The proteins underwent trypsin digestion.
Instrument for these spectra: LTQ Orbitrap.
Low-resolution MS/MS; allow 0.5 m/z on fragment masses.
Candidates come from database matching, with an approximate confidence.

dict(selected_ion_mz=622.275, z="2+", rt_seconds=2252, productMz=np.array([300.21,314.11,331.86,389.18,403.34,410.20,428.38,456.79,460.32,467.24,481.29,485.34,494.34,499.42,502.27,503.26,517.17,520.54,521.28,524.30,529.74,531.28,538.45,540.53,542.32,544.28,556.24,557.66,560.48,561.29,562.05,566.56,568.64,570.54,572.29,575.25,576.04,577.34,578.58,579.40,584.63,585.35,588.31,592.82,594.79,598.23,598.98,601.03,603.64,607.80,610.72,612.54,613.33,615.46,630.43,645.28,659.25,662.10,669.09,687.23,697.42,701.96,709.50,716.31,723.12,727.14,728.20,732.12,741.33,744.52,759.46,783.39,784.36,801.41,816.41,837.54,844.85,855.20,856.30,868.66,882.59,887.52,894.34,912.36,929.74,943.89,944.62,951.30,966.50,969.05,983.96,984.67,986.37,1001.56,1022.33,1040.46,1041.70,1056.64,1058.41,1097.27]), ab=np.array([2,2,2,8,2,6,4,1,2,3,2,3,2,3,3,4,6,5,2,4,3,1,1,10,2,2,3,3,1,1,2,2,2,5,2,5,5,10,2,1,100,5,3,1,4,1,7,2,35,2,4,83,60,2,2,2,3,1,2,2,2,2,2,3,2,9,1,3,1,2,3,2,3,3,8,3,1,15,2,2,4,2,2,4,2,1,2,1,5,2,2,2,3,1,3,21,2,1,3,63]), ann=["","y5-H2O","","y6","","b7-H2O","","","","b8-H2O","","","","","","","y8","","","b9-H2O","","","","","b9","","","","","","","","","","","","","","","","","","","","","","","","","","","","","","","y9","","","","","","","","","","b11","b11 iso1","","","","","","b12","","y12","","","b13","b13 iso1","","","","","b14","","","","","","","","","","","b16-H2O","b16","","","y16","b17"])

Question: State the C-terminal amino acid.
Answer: G, that is, glycine.

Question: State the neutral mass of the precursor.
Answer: Applying (m/z − 1.00728) × 2 yields 1242.535 Da.

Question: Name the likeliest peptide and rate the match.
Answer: GAGGGGAGGGQGAGGAGAG (99%)